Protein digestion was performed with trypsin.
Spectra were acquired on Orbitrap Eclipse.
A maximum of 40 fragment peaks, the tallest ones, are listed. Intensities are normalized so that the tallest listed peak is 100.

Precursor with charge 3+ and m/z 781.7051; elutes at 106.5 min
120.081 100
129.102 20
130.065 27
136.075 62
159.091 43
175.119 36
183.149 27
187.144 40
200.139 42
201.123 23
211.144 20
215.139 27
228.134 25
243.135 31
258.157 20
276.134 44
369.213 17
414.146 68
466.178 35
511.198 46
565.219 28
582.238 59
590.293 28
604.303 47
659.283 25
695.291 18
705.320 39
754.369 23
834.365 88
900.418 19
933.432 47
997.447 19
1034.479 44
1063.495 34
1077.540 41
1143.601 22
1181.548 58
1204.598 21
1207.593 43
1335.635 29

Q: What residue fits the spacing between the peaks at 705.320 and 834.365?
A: A residue mass of 129.043, that of glutamate (E), matches the observed gap of 129.045.

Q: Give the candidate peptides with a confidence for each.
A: TLDEEAIQYVFTVEDETANR
ID confidence: secure

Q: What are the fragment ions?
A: imm. F at 120.081 | imm. Y at 136.075 | y1 at 175.119 | a2 at 187.144 | internal TV at 201.123 | b2 at 215.139 | y5 at 590.293 | b6 at 659.283 | y6 at 705.320 | b7-H2O at 754.369 | y7 at 834.365 | y8 at 933.432 | y9 at 1034.479 | b9 at 1063.495 | y10 at 1181.548

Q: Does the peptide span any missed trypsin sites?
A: No.

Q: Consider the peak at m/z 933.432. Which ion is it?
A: The ion observed at m/z 933.432 is y8. It represents the last 8 residues (VEDETANR), charge 1+.